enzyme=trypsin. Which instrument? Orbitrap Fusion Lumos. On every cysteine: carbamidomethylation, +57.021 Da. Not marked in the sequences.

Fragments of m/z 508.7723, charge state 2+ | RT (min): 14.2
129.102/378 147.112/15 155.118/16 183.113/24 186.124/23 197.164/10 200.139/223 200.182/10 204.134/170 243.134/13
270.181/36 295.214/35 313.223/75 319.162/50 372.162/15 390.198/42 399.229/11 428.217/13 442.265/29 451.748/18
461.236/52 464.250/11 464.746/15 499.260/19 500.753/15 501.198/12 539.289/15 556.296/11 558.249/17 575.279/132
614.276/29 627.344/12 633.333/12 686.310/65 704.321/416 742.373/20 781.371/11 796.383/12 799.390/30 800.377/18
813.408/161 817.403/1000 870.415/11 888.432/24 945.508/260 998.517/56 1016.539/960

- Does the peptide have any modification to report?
  No, none to report.

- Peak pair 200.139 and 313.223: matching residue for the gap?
  Here the gap is 113.084, a match for leucine or isoleucine (L/I) with its residue mass of 113.084.

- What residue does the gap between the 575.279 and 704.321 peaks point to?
  Gap of 129.042 observed, consistent with residue mass 129.043 for glutamate (E).

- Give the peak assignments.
  y1 147.112 | y2 204.134 | y3 319.162 | y4 390.198 | y5 461.236 | y6 575.279 | y7 704.321 | y8 817.403 | y9 945.508 | b2 200.139 | b3 313.223 | b4 442.265 | b6 627.344 | b8 813.408 | y1-H2O 129.102 | y2-H2O 186.124 | y6-NH3 558.249 | y7-H2O 686.310 | y8-H2O 799.390 | y8-NH3 800.377 | y9-H2O++ 464.250 | y9-NH3++ 464.746 | b2-NH3 183.113 | b3-H2O 295.214 | b8-NH3 796.383 | precursor 1016.539 | int IE 243.134 | int IENA 428.217

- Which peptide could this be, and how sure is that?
  AKIENAADGK
Match probability: 99%

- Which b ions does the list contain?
  b2, b3, b4, b6 and b8.

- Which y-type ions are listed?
  y1, y2, y3, y4, y5, y6, y7, y8 and y9.

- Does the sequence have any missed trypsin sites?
  Missed cleavage count: 1; located after K2.